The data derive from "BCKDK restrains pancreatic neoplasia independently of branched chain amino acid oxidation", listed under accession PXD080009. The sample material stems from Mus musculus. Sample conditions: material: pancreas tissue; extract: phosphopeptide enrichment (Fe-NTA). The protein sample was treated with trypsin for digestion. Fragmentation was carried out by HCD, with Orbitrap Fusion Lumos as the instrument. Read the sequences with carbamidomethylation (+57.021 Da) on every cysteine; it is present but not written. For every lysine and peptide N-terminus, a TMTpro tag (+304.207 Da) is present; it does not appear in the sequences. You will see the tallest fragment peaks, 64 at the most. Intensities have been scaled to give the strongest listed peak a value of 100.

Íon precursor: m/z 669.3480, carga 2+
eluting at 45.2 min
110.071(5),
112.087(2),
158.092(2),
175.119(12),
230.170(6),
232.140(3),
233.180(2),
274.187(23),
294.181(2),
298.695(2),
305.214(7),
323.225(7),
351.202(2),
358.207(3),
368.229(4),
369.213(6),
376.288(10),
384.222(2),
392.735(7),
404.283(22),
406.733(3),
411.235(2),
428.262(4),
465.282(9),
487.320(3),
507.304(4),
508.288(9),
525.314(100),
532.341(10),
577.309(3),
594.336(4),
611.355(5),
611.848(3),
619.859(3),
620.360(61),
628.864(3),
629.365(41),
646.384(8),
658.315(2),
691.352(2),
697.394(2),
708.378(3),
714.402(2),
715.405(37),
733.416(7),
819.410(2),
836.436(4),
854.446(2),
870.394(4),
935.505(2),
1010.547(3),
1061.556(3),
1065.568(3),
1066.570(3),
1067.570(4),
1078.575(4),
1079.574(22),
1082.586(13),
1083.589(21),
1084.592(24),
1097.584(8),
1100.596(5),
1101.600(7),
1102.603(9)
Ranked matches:
  VQNS[Phospho]PPVGR [99%]
Mods: phosphorylation on S4
Elemental formula: C48[13C]7H94N15[15N]2O19P
Share of listed intensity explained: 51%
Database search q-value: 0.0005
Protein's organism: Mus musculus
Precursor neutral mass: 1336.681 Da
Order taken from the database: P6-V7
Peaks accounted for:
imm(R-17)	112.087
y_1-17	158.092
y_1	175.119
y_2	232.140
internal PPV	294.181
cleaved tag	305.214
internal PPVG	351.202
a_1	376.288
b_1	404.283
y_4-17	411.235
y_4	428.262
y_5-17	508.288
y_5	525.314
b_2	532.341
y_6-98	594.336
precursor-98^2+	620.360
b_3	646.384
y_7-98	708.378
b_4-98	715.405
y_8-98	836.436